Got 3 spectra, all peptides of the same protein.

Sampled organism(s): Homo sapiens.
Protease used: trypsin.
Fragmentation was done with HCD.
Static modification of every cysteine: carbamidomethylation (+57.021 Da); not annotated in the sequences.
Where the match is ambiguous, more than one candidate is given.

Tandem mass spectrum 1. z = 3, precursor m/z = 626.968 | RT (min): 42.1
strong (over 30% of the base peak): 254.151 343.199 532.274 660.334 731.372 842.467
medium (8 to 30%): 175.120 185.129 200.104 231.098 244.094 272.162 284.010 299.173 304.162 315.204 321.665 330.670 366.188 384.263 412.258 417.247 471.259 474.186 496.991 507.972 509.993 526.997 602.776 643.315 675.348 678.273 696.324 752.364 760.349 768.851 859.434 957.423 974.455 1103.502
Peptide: ASLAQGFTEDQAQDIQ(+0.98)R
Certainty: 0.99
What each peak is:
* 175.120 = y1
* 304.162 = y2
* 417.247 = y3
* 532.274 = y4
* 660.334 = y5
* 330.670 = y5++
* 731.372 = y6
* 366.188 = y6++
* 859.434 = y7
* 974.455 = y8
* 1103.502 = y9
* 602.776 = y10++
* 768.851 = y13++
* 272.162 = b3
* 343.199 = b4
* 471.259 = b5
* 675.348 = b7
* 321.665 = y5-H2O++
* 957.423 = y8-NH3
* 760.349 = y13-NH3++
* 254.151 = b3-H2O
* 315.204 = a4
* 185.129 = LA internal
* 200.104 = AQ internal
* 231.098 = TE internal
* 244.094 = DQ internal
* 474.186 = TEDQ internal

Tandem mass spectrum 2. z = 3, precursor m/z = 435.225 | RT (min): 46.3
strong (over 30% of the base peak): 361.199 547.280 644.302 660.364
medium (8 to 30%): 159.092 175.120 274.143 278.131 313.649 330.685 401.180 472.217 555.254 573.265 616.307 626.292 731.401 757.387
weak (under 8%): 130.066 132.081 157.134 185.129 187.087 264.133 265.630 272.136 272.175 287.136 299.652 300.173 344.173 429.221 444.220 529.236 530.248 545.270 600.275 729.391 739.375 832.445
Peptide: RDEATALWWR
Certainty: 0.99
What each peak is:
* 175.120 = y1
* 361.199 = y2
* 547.280 = y3
* 274.143 = y3++
* 660.364 = y4
* 330.685 = y4++
* 731.401 = y5
* 832.445 = y6
* 272.136 = b2
* 401.180 = b3
* 472.217 = b4
* 573.265 = b5
* 287.136 = b5++
* 644.302 = b6
* 757.387 = b7
* 344.173 = y2-NH3
* 530.248 = y3-NH3
* 265.630 = y3-NH3++
* 555.254 = b5-H2O
* 278.131 = b5-H2O++
* 626.292 = b6-H2O
* 313.649 = b6-H2O++
* 739.375 = b7-H2O
* 444.220 = a4
* 545.270 = a5
* 616.307 = a6
* 729.391 = a7
* 429.221 = prec-H2O+++
* 157.134 = AL-CO internal
* 185.129 = AL internal
* 272.175 = LW-CO internal
* 300.173 = LW internal
* 159.092 = imm W

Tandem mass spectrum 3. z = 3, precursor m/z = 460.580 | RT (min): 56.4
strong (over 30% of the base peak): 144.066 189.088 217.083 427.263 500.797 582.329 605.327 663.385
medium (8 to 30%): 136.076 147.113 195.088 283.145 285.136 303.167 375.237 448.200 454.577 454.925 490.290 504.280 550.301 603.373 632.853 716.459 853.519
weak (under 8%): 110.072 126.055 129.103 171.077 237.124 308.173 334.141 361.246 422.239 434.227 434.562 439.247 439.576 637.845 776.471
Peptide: DTYFHLLQ(+0.98)TLK
Certainty: 0.99
What each peak is:
* 147.113 = y1
* 361.246 = y3
* 490.290 = y4
* 603.373 = y5
* 716.459 = y6
* 853.519 = y7
* 427.263 = y7++
* 500.797 = y8++
* 582.329 = y9++
* 632.853 = y10++
* 422.239 = y10+++
* 217.083 = b2
* 129.103 = y1-H2O
* 189.088 = a2
* 454.577 = prec-H2O+++
* 285.136 = FH internal
* 448.200 = YFH internal
* 110.072 = imm H
* 136.076 = imm Y

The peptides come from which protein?
Fanconi anemia group G protein (FANCG, O15287).

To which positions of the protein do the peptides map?
ASLAQGFTEDQAQDIQR (82-98), DTYFHLLQTLK (549-559), RDEATALWWR (564-573).

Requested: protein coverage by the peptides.
They cover 6% of the protein, 38 of its 622 residues.